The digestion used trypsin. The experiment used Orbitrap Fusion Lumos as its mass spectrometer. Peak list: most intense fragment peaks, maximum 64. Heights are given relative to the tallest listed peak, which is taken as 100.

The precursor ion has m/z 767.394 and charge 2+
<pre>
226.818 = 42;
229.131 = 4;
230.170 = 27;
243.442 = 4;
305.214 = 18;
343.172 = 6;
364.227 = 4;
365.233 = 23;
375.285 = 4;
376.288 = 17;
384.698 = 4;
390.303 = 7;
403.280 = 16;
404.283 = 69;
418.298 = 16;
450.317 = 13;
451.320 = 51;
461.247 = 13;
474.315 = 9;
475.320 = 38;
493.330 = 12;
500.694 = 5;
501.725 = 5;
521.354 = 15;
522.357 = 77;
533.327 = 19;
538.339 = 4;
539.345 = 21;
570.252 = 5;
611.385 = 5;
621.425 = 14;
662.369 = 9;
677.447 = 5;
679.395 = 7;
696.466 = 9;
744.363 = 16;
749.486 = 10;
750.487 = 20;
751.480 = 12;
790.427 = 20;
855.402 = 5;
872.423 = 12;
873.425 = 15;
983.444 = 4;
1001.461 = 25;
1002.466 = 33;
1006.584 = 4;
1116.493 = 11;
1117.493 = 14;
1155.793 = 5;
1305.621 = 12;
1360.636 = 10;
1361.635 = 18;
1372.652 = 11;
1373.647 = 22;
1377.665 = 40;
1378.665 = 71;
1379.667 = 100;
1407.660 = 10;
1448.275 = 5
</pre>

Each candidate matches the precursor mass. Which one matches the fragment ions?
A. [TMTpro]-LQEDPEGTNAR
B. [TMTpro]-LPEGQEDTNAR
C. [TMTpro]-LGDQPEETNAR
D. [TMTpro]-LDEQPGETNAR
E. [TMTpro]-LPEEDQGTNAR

D
b and y ion matches: 5 for A, 3 for B, 4 for C, 9 for D and 3 for E.

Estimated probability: 99%
Labelled peaks: 229.131 y2-NH3, 305.214 intact tag, 343.172 y3-NH3, 390.303 a1, 418.298 b1, 461.247 y4, 533.327 b2, 662.369 b3, 744.363 y7, 790.427 b4, 855.402 y8-NH3, 872.423 y8, 1001.461 y9, 1116.493 y10, 1117.493 y10 isotope